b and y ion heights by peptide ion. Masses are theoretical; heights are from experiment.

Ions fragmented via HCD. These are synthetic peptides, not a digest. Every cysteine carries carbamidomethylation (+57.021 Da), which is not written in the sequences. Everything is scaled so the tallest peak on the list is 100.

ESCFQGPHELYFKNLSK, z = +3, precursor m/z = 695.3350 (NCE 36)
147.113 <38> y1;
217.082 <7> b2;
234.145 <100> y2;
347.229 <43> y3;
377.113 <14> b3;
450.253 <5> y7²⁺;
461.272 <84> y4;
589.367 <54> y5;
639.846 <54> y10²⁺;
688.372 <34> y11²⁺;
716.883 <91> y12²⁺;
736.435 <74> y6;
854.446 <46> y14²⁺;
899.499 <74> y7;
934.462 <19> y15²⁺;
969.446 <16> b16²⁺;
977.978 <7> y16²⁺;
1012.583 <55> y8;
1141.625 <49> y9;
1278.684 <19> y10;
1375.737 <5> y11;
1432.758 <5> y12

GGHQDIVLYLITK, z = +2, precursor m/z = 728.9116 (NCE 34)
115.050 <4> b2;
147.113 <72> y1;
248.160 <100> y2;
252.109 <77> b3;
361.245 <36> y3;
380.168 <32> b4;
410.719 <11> b8²⁺;
474.329 <23> y4;
492.251 <21> b9²⁺;
495.195 <34> b5;
608.279 <42> b6;
637.392 <15> y5;
671.890 <23> y11²⁺;
700.401 <9> y12²⁺;
707.347 <52> b7;
750.476 <17> y6;
820.431 <53> b8;
983.495 <52> b9;
1077.655 <21> y9;
1096.579 <21> b10;
1205.714 <25> y10

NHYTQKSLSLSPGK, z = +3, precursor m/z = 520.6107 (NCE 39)
147.113 <24> y1;
204.134 <25> y2;
252.109 <58> b2;
301.187 <100> y3;
388.219 <30> y4;
415.172 <21> b3;
458.777 <1> y9²⁺;
501.303 <5> y5;
516.220 <9> b4;
573.330 <2> y11²⁺;
588.335 <22> y6;
644.279 <7> b5;
654.862 <1> y12²⁺;
701.419 <8> y7;
772.374 <1> b6;
788.451 <10> y8;
859.406 <1> b7;
916.546 <3> y9

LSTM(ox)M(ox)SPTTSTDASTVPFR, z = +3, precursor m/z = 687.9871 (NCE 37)
175.119 <38> y1;
201.123 <21> b2;
419.240 <100> y3;
518.309 <50> y4;
619.356 <63> y5;
706.388 <98> y6;
777.425 <95> y7;
892.452 <43> y8;
993.500 <24> y9

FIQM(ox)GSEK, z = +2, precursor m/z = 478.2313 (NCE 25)
147.113 <9> y1;
261.160 <36> b2;
276.155 <3> y2;
348.155 <21> y6²⁺;
389.218 <7> b3;
404.697 <14> y7²⁺;
420.209 <9> y4;
536.254 <3> b4;
567.244 <21> y5;
695.303 <100> y6;
808.387 <15> y7